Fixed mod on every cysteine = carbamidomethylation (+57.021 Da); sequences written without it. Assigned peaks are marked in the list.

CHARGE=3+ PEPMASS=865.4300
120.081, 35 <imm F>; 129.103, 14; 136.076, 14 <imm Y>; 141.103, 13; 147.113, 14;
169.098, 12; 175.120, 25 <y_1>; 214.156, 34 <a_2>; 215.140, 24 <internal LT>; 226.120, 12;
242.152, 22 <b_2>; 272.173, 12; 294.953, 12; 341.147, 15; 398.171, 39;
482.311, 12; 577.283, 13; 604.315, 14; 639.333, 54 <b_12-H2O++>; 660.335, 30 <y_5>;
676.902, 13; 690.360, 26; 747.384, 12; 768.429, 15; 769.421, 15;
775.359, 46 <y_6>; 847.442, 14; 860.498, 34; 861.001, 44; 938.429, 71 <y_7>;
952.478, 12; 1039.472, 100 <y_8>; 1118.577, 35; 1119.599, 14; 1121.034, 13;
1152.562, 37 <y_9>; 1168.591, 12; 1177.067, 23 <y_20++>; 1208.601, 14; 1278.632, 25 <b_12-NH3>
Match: QLLAVNHPGYMAFLTYDEVQER - 0.90
Modifications: none
Error: +1.8 ppm
Matched intensity: 54%
Bonds covered: 7 of 21
Protein: E3 ubiquitin-protein ligase CBL-C (CBLC, Q9ULV8)
Species: Homo sapiens

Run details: Biological source: Homo sapiens. The data were collected using HCD fragmentation.